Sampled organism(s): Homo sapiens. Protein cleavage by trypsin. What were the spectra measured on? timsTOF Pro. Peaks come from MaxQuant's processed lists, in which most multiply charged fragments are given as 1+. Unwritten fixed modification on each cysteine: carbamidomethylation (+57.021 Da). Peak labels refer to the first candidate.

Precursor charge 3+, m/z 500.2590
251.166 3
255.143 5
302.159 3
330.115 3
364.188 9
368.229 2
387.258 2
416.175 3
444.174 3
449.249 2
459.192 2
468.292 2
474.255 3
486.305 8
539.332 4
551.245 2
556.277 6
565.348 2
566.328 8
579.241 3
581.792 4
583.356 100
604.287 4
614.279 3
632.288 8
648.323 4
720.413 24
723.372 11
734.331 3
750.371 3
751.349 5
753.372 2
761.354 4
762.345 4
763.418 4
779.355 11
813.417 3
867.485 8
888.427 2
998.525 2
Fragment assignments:
| m/z | ion |
|---|---|
| 255.143 | y2-NH3 |
| 364.188 | int(SLY) |
| 368.229 | y3-NH3 |
| 416.175 | int(MFH) |
| 449.249 | int(HPTL) |
| 468.292 | y4-H2O |
| 486.305 | y4 |
| 565.348 | y5-H2O |
| 566.328 | y5-NH3 |
| 579.241 | int(YMFH) |
| 583.356 | y5 |
| 604.287 | a5 |
| 614.279 | b5-H2O |
| 632.288 | b5 |
| 720.413 | y6 |
| 779.355 | b6 |
| 867.485 | y7 |
| 998.525 | y8 |
ID: HSLYMFHPTLPR (prob. 90%)
Mods: none | Theoretical neutral mass: 1497.7551 Da | Mass error: +0.1 ppm | Intensity explained: 72% | Protein: Protein FAM234A (FAM234A, Q9H0X4) | Taxon: Homo sapiens | Order not fixed by the main ion series: H1-Y4, T9-R12